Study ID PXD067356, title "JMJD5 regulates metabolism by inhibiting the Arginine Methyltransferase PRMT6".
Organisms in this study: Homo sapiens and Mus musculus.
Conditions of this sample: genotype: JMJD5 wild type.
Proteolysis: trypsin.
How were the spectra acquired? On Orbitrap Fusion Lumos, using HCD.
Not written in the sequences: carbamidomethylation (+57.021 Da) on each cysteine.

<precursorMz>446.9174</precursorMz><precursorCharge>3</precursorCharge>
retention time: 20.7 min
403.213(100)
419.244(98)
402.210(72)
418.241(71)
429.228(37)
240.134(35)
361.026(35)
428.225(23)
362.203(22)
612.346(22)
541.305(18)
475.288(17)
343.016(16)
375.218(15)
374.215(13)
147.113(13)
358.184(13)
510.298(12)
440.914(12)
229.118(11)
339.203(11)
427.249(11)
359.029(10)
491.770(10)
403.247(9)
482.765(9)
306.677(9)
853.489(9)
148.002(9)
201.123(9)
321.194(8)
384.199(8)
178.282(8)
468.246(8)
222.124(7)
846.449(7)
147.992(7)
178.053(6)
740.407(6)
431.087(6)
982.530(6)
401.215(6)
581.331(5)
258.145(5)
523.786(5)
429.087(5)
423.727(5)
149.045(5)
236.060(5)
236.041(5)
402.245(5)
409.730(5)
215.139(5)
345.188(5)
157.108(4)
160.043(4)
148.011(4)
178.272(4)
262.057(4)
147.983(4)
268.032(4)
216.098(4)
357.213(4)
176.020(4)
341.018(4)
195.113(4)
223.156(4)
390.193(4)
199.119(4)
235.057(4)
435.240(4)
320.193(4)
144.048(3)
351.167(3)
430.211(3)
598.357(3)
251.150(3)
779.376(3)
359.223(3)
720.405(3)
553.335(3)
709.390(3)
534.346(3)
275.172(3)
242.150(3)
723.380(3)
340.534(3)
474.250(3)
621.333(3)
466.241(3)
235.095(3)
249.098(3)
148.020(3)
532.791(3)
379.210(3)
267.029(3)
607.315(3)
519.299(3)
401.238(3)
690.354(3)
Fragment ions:
y1	147.113
y2	275.172
y3	362.203
y4	475.288
y5	612.346
y5^2	306.677
y6	740.407
y7	853.489
y7^2	427.249
y8	982.530
y8^2	491.770
y9^2	541.305
b2	258.145
b3	357.213
b9^2	532.791
y6-17	723.380
y7-18^2	418.241
y8-18^2	482.765
b2-18	240.134
b3-18	339.203
b4-18	468.246
b5-18	581.331
b6-18	709.390
b7-18	846.449
b7-18^2	423.727
b9-18^2	523.786
prec-18^3	440.914
internal LQH	379.210
internal QHIS	466.241
Assignment: EKVELQHISQK
P(correct): 0.99
Calculated mass: 1337.7303 Da; Precursor error: +0.0 ppm; Share of listed intensity explained: 32%; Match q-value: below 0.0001; Source protein: Protein DBF4 homolog A (DBF4, Q9UBU7); Organism: Homo sapiens; Order taken from the database: E1-K2